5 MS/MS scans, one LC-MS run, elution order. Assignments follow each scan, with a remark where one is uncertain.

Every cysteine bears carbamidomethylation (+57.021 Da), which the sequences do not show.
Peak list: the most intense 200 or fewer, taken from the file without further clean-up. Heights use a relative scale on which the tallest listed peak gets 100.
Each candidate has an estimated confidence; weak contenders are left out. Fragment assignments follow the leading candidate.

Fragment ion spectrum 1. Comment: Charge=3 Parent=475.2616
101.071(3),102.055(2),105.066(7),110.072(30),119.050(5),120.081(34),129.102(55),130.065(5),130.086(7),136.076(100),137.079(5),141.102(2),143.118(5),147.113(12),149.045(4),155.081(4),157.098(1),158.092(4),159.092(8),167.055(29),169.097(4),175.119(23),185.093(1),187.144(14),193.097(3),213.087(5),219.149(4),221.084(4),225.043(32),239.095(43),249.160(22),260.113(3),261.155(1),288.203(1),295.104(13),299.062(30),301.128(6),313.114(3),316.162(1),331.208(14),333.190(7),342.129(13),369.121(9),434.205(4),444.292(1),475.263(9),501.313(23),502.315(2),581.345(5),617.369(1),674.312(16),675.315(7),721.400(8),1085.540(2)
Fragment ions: no ion series assigned
Proposed peptides: not identified

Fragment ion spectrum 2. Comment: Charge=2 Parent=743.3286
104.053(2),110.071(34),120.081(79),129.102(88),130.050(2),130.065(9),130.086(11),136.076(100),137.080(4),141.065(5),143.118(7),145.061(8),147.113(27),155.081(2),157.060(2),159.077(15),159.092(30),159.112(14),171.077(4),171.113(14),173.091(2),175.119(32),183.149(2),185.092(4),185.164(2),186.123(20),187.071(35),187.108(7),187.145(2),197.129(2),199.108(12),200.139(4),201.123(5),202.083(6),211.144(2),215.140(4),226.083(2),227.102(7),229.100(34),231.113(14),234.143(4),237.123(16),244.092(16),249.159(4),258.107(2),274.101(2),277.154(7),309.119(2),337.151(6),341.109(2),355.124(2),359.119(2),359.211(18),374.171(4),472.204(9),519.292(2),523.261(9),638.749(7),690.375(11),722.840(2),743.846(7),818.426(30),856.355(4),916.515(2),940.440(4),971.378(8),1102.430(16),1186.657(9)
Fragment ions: no ion series assigned
Proposed peptides: no confident match

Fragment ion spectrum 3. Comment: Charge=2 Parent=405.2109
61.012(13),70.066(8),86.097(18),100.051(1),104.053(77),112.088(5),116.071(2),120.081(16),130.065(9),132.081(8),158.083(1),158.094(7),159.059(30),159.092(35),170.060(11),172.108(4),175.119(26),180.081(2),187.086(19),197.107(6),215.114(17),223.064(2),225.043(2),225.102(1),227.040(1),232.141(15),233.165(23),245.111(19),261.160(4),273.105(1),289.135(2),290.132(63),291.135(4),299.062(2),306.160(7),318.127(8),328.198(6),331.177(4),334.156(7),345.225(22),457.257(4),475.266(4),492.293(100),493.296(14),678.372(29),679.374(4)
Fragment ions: no ion series assigned
Proposed peptides: none found

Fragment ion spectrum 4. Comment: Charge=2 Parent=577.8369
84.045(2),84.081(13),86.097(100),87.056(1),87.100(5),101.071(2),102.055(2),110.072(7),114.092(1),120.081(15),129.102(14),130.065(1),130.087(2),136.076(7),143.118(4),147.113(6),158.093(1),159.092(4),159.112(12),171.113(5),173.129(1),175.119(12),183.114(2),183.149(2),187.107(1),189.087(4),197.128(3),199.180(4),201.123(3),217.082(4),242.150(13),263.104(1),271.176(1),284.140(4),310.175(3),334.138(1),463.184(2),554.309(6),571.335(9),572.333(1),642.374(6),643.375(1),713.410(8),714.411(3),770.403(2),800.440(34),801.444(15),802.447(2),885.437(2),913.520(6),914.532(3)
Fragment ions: 175.119 y1 +R, 571.335 y4 +PWI, 642.374 y5 +A, 713.410 y6 +A, 800.440 y7 +S, 913.520 y8 +I, 242.150 b3 +AGL, 158.093 y1-NH3, 271.176 y2-NH3, 554.309 y4-NH3, 101.071 a2, 143.118 int GL-CO, 171.113 int GL, 173.129 int IS-CO, 183.114 int IS-H2O, 201.123 int IS, 284.140 int PW, 86.097 immonium L/I, 159.092 immonium W, 87.100 immonium L/I iso1, 572.333 y4 iso1, 643.375 y5 iso1, 714.411 y6 iso1, 801.444 y7 iso1, 802.447 y7 iso2, 914.532 y8 iso1
Proposed peptides:
- AGLISAAPWIR [95%]
Molecular formula: C54H87N15O13
Monoisotopic mass: 1153.6608 Da
Mass error: -1.3 ppm
Explained intensity: 69%
Bonds covered: 6 of 10
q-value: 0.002

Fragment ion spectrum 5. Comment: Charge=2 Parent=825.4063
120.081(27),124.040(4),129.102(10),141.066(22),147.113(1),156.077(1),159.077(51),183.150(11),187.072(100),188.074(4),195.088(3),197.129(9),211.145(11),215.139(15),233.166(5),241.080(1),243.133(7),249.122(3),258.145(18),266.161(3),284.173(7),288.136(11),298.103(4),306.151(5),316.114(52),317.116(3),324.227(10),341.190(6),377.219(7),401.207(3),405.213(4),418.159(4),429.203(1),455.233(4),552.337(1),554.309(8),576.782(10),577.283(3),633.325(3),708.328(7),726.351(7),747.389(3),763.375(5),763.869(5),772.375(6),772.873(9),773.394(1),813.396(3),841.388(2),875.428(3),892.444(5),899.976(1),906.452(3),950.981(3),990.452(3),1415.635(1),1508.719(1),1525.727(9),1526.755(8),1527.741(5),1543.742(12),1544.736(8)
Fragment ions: no ion series assigned
Proposed peptides: unassigned

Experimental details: The sample was prepared from Arabidopsis thaliana. Sample conditions: strain: Col-0; material: roots; treatment: naphthyl acetic acid; dose: 5 µM; time: 3 days after treatment (17 days growth); medium: 0.3x Murashige and Skoog, 1% sucrose, liquid; extract: anti-GFP co-immunoprecipitation of crosslinked microsomes. Protein digestion was performed with trypsin. Measured on Q Exactive.